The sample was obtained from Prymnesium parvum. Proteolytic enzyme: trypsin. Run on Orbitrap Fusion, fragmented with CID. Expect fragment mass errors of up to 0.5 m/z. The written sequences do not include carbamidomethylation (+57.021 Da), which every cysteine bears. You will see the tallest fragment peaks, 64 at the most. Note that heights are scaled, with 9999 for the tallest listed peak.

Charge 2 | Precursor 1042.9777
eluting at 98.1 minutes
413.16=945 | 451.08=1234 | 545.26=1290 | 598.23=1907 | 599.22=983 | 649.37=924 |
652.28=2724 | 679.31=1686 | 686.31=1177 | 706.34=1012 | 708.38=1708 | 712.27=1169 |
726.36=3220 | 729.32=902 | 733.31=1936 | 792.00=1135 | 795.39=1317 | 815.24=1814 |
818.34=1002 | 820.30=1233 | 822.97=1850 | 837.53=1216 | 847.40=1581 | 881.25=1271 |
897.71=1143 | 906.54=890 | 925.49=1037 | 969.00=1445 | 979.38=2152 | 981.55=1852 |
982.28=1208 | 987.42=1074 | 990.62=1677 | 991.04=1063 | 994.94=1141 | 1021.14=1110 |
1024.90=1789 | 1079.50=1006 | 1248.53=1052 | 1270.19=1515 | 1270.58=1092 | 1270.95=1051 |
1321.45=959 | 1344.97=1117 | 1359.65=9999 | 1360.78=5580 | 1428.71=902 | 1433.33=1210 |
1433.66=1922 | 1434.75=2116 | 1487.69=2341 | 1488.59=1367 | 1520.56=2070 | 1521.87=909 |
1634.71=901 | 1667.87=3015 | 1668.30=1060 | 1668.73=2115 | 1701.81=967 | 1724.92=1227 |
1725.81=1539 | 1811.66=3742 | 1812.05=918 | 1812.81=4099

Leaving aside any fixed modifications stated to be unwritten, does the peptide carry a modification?
No modifications to list.

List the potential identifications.
1. SEYAFKPGLNYYSFGSPAS: secure, 99%

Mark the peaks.
451.08 → b4
598.23 → b5
599.22 → b5 13C
652.28 → y7
708.38 → b6-H2O
726.36 → b6
795.39 → a7
815.24 → y8
906.54 → b16(2+)
990.62 → b18(2+) or y18-H2O(2+)
1270.58 → b11
1359.65 → y13
1360.78 → y13 13C
1433.66 → b12
1434.75 → b12 13C
1487.69 → y14
1488.59 → y14 13C
1520.56 → b13
1634.71 → y15
1667.87 → b14
1724.92 → b15
1725.81 → b15 13C
1811.66 → b16

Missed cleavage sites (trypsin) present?
There are none.

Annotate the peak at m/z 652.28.
mz=652.28; ion=y7; description=the last 7 residues (SFGSPAS), charge 1+

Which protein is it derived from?
Glutathione peroxidase (AB1Y20_000335, A0AB34K4C0), residues 266 to 284.

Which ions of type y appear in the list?
y7, y8, y13, y14 and y15.